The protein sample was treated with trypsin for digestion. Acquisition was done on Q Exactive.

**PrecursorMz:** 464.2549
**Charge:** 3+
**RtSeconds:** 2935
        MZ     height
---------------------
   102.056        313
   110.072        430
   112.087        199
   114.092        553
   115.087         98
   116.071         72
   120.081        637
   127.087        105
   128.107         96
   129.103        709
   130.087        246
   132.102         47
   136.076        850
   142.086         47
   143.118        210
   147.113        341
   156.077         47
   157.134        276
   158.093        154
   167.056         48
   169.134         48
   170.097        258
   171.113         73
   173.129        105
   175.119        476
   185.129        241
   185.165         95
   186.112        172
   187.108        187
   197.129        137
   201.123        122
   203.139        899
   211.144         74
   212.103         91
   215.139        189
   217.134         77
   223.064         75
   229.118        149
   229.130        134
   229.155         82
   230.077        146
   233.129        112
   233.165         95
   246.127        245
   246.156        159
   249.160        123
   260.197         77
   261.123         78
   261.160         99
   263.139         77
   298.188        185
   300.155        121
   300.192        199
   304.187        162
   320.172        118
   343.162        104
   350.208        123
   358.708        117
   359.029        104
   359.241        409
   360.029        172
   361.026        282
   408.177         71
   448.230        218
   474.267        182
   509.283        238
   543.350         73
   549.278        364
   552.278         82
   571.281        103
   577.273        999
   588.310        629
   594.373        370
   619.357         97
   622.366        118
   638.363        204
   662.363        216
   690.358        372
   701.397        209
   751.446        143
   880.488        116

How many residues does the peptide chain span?
Number of residues: 11.

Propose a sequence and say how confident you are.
{"RYQELINDIAR": "firm, 99%"}

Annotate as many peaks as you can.
* 175.119 = y1
* 246.156 = y2
* 359.241 = y3
* 474.267 = y4
* 588.310 = y5
* 701.397 = y6
* 320.172 = b2
* 448.230 = b3
* 577.273 = b4
* 690.358 = b5
* 158.093 = y1-NH3
* 229.130 = y2-NH3
* 571.281 = y5-NH3
* 549.278 = a4
* 662.363 = a5
* 300.155 = int DIA
* 343.162 = int IND
* 102.056 = imm. E
* 112.087 = imm. R-NH3
* 136.076 = imm. Y

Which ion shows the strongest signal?
The ion b4 accounts for m/z 577.273: the first 4 residues (RYQE), charge 1+.